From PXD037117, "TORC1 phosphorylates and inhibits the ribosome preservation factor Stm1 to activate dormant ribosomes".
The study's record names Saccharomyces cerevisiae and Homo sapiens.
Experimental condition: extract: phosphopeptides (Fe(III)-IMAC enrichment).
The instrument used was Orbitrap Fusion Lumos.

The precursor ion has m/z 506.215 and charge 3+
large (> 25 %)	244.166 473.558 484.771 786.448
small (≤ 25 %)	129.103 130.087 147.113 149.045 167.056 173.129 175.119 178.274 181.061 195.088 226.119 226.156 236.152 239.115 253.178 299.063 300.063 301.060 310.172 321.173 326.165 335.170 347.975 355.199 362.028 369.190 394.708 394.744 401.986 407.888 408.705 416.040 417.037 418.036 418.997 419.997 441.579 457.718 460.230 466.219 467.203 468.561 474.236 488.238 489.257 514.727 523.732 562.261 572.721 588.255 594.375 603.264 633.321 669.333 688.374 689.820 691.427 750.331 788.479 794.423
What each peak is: y1-H2O = 129.103; y1-NH3 = 130.087; y1 = 147.113; y2-H2O = 226.156; y2 = 244.166; b6-H3PO4^2 = 335.170; y3-H2O = 355.199; b7-H3PO4^2 = 408.705; b8-H3PO4^2 = 466.219; p-H3PO4^3 = 473.558; y4 = 488.238; b9-H3PO4^2 = 523.732; b9^2 = 572.721; b10-H3PO4^2 = 588.255; y5 = 603.264; b6-H3PO4 = 669.333; y6 = 750.331
Shortlist:
#1 GRKES[Phospho]EFDDEPK [0.99]
Modified residues: phosphorylation on S5
Calculated monoisotopic mass: 1515.6243 Da
Bond coverage: 6 of 11
Neutral mass: 1515.623 Da